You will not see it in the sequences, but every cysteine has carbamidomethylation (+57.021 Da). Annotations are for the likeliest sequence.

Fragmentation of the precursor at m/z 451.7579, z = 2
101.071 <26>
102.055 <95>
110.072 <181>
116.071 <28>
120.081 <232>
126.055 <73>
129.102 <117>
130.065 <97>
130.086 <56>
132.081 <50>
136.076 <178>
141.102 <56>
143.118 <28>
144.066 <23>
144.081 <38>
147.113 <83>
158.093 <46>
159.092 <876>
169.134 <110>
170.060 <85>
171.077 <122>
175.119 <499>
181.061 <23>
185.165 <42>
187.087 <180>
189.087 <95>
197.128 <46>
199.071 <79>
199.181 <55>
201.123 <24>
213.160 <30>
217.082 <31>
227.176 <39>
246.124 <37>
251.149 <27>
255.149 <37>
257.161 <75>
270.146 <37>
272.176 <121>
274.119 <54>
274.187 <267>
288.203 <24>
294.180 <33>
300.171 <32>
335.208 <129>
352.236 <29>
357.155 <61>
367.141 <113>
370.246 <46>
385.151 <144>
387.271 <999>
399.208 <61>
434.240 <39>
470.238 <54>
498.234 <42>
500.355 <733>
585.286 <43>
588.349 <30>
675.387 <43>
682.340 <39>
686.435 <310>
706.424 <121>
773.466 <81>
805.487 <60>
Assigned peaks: [(102.055, "a1"), (158.093, "y1-NH3"), (159.092, "imm(W)"), (175.119, "y1"), (185.165, "int(LV-CO)"), (189.087, "a2"), (199.071, "b2-H2O"), (199.181, "int(IL-CO)"), (213.160, "int(LV)"), (217.082, "b2"), (227.176, "int(IL)"), (246.124, "int(SW-CO)"), (257.161, "y2-NH3"), (272.176, "int(WI-CO)"), (274.119, "int(SW)"), (274.187, "y2"), (300.171, "int(WI)"), (335.208, "y5-NH3++"), (370.246, "y3-NH3"), (385.151, "b3-H2O"), (387.271, "y3"), (498.234, "b4-H2O"), (500.355, "y4"), (686.435, "y5"), (773.466, "y6")]
Sequences that fit:
#1 ESWILVR: 0.99
Modifications: none; Molecular formula: C42H67N11O11; Intensity explained: 65%; Bonds covered: 6 of 6; Protein match: RUS family member 1 (Rusf1, Q91W34); Residues: 413-419; Species: Mus musculus; Precursor neutral mass: 901.501 Da; Order not shown by the fragments: none

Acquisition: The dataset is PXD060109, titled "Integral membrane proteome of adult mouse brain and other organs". The sample was sourced from Mus musculus. Sample details: genotype: wild type; material: kidney; extract: integral membrane fraction (carbonate-extracted); time: adult. Protein cleavage by trypsin.